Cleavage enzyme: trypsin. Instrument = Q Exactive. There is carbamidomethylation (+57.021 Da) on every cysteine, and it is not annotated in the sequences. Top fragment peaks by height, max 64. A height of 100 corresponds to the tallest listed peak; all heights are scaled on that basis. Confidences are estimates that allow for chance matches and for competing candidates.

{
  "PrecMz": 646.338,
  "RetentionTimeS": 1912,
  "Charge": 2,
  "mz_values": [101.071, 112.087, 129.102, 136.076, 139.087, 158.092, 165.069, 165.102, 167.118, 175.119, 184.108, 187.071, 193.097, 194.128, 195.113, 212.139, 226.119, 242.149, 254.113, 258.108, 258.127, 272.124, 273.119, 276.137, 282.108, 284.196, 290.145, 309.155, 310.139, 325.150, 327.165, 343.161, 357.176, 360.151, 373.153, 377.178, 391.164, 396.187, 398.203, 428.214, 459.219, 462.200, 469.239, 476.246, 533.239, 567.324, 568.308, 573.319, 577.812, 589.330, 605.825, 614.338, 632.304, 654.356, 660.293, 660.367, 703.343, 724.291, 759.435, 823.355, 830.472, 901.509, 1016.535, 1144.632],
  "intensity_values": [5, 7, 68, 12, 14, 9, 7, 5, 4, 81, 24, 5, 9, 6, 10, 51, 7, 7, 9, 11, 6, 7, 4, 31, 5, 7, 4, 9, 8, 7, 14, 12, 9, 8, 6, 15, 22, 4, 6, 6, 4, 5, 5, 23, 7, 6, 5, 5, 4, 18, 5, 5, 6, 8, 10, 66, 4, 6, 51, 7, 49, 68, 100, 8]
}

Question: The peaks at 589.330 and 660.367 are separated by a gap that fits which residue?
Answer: The interval measures 71.037 and matches alanine (A), residue mass 71.037.

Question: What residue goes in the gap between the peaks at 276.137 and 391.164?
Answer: gap=115.027; residue=aspartate (D); residue mass=115.027

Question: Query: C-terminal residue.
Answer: R = arginine.

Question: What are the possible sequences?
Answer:
  M[Oxidation]KDAAVAIVSDR	almost certain

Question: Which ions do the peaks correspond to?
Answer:
y1 175.119
y2 290.145
y3 377.178
y4 476.246
y5 589.330
y6 660.367
y7 759.435
y8 830.472
y9 901.509
y10 1016.535
y11 1144.632
b2 276.137
b3 391.164
b4 462.200
b5 533.239
b6 632.304
b7 703.343
y1-NH3 158.092
y2-NH3 273.119
y3-NH3 360.151
y4-NH3 459.219
b2-CH4SO 212.139
b2-H2O 258.127
b3-CH4SO 327.165
b3-H2O 373.153
b4-CH4SO 398.203
b5-CH4SO 469.239
b6-CH4SO 568.308
precursor-CH4SO++ 614.338
int. DA 187.071
int. AAV 242.149
int. DAA 258.108
int. VAI 284.196
int. DAAV 357.176
imm(R-NH3) 112.087